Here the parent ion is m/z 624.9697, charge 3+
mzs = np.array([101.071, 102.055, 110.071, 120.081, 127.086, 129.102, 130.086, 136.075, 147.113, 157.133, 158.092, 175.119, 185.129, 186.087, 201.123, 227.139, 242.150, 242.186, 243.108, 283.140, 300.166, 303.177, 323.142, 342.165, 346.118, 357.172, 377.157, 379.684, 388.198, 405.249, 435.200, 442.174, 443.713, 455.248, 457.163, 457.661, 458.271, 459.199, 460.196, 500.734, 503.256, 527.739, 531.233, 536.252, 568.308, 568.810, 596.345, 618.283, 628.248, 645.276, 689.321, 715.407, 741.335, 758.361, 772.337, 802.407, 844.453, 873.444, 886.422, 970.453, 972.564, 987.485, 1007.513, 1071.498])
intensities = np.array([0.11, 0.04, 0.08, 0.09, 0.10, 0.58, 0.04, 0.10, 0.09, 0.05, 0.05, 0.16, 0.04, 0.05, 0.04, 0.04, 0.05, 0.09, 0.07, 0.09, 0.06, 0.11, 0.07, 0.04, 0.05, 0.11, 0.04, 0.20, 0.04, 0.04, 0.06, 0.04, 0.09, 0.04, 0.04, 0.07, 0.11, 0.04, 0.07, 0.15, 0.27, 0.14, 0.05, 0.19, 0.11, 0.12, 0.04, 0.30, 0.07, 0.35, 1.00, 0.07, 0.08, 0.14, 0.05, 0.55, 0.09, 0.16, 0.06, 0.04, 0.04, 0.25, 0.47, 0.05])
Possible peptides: {"[+43.0058]-KQC[+57.0215]ANLQNAIADAEQR": "99%"}
Monoisotopic mass: 1871.8908 Da
Intensity explained: 65%
Bonds covered: 13 of 15
Organism: Homo sapiens
Measured neutral mass: 1871.887 Da
Annotation: y6 (689.321) | y7 (802.407) | b5 (645.276) | y5 (618.283) | y4 (503.256) | y9 (987.485) | b6^2 (379.684) | b9^2 (536.252) | y1 (175.119) | y8 (873.444) | b8^2 (500.734) | b9-NH3^2 (527.739) | b6 (758.361) | y2 (303.177) | immonium Q (101.071) | b7^2 (443.713) | b2-NH3 (283.140) | b6-NH3 (741.335) | b5-NH3 (628.248) | b5^2 (323.142) | b3 (460.196) | int. QN (243.108) | b2 (300.166) | b7 (886.422) | b7-NH3^2 (435.200) | b4 (531.233) | b9 (1071.498) | int. LQ (242.150) | int. AN (186.087) | y1-NH3 (158.092) | int. C[+57.0215]AN (346.118) | int. AI-CO (157.133) | int. C[+57.0215]ANL (459.199) | immonium E (102.055) | int. AI (185.129) | y9-NH3 (970.453)

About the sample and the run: Organism: Homo sapiens. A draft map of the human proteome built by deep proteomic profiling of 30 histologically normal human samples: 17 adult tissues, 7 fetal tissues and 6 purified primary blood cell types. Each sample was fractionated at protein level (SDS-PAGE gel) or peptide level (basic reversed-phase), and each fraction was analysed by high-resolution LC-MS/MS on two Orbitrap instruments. Proteolytic enzyme: trypsin. Fragmentation was done with HCD.